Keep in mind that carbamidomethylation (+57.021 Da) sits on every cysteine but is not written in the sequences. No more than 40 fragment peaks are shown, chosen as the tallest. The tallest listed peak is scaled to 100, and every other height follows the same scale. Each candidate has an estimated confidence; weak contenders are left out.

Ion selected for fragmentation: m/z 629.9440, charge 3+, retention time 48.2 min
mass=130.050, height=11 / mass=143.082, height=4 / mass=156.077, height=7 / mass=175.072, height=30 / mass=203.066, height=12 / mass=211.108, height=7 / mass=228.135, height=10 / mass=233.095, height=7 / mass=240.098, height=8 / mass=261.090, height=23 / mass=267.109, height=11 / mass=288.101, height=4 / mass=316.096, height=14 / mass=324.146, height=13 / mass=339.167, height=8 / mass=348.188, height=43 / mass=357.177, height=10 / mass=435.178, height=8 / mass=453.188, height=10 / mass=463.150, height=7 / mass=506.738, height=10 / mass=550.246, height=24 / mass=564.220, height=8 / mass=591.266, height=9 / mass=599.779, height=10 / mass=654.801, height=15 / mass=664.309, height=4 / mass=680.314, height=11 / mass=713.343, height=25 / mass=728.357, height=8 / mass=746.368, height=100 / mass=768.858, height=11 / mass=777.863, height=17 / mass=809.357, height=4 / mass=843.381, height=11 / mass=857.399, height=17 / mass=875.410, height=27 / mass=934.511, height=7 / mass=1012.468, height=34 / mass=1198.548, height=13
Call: DSMEVQWHEPVSDGGSK
Reliability: 0.99
Modifications: none
Precursor mass error: -0.2 ppm
Share of listed intensity explained: 88%
Backbone bonds with an ion: 9 of 16
Source protein: Titin (Ttn, A2ASS6)
Residues: 24144-24160
Taxon: Mus musculus
Order not fixed by the main ion series: D1-S2, V5-Q6, P10-V11, S12-D13, G14-K17
Explained peaks: 175.072 -> a2, 203.066 -> b2, 228.135 -> internal-VQ, 233.095 -> internal-ME-CO, 261.090 -> internal-ME, 267.109 -> internal-HE, 316.096 -> b3-H2O, 324.146 -> internal-WH, 339.167 -> internal-EVQ-H2O, 348.188 -> y4, 357.177 -> internal-EVQ, 435.178 -> internal-WHE-H2O, 453.188 -> internal-WHE, 463.150 -> b4, 506.738 -> y10²⁺, 550.246 -> y6, 591.266 -> y11-NH3²⁺, 599.779 -> y11²⁺, 654.801 -> y12-H2O²⁺, 713.343 -> y13²⁺, 728.357 -> y8-H2O, 746.368 -> y8, 768.858 -> y14-H2O²⁺, 777.863 -> y14²⁺, 843.381 -> y15²⁺, 857.399 -> y9-H2O, 875.410 -> y9, 1012.468 -> y10, 1198.548 -> y11

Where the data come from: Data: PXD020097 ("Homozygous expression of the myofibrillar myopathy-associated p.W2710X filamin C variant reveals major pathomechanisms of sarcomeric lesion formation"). The biological material was derived from Mus musculus. Experimental condition: material: soleus muscle fiber sarcoplasm, laser-microdissected; extract: tryptic digest. The proteins had been digested by trypsin. Tandem mass spectra were obtained on Q Exactive.